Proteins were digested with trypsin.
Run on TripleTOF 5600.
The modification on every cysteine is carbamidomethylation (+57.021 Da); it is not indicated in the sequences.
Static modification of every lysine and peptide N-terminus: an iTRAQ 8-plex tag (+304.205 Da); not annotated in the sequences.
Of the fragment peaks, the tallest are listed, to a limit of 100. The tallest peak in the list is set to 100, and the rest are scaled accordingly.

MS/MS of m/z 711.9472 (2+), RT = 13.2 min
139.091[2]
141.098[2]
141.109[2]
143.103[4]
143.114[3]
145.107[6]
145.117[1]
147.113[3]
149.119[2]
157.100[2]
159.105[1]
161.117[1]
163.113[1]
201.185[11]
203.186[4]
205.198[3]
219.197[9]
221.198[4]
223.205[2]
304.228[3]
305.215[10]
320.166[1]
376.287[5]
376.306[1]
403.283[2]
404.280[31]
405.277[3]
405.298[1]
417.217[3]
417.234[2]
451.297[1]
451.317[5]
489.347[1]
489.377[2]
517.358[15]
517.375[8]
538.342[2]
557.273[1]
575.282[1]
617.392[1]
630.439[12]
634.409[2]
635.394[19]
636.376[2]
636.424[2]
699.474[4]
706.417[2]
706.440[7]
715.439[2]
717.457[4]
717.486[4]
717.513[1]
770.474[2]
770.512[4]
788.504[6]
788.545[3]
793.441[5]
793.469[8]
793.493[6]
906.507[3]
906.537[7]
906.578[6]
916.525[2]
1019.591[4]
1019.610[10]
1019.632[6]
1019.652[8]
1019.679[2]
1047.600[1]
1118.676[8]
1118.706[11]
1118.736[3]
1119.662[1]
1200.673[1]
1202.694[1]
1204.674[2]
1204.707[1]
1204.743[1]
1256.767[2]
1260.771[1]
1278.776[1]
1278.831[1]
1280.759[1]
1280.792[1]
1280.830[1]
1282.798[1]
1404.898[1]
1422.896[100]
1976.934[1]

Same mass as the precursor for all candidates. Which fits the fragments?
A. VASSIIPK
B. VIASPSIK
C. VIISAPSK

Selected: C, VIISAPSK. Compare the matched b and y ions: 3 for A, 4 for B and 11 for C.

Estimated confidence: very strong
Marked peaks: 376.287 = a_1, 404.280 = b_1, 451.317 = y_1, 489.377 = a_2, 517.358 = b_2, 538.342 = y_2, 617.392 = y_3-H2O, 630.439 = b_3, 635.394 = y_3, 699.474 = b_4-H2O, 706.440 = y_4, 717.486 = b_4, 770.512 = b_5-H2O, 788.504 = b_5, 793.469 = y_5, 906.537 = y_6, 1019.632 = y_7, 1422.896 = p